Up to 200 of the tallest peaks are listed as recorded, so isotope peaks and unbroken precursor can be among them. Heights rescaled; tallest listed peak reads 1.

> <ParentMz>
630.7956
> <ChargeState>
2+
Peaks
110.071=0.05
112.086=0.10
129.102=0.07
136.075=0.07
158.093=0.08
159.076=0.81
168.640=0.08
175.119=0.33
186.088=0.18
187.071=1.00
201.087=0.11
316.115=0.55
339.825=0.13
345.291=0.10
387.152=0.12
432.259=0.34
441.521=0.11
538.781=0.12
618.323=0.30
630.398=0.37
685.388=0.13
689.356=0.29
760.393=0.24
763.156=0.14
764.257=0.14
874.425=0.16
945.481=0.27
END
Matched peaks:
112.086 R-NH3 immonium
158.093 y1-NH3
159.076 a2
175.119 y1
186.088 internal AN
187.071 b2
201.087 internal AE
316.115 b3
387.152 b4
432.259 y3
618.323 y5
689.356 y6
760.393 y7
874.425 y8
945.481 y9
Peptide matches:
* DAEANAAADKER - 99%
Formula: C49H81N17O22
Calculated monoisotopic mass: 1259.5742 Da
Bond coverage: 8 of 11
Measured neutral mass: 1259.577 Da

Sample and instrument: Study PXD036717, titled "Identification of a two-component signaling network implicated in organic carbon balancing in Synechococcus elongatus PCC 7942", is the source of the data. Sample species: Synechococcus elongatus PCC 7942 = FACHB-805. Recorded for this sample: strain: PCC 7942; material: cells; genotype: sucrose export strain (CscB-SPS); extract: streptavidin-enriched biotinylated proteins; comparison: RpaA-APEX2 bait versus parent strain without fusion. The sample was digested using trypsin. Mass spectrometer used: Q Exactive. These are deconvoluted peaks, so an ion of higher charge, the precursor included, can appear at its 1+ m/z.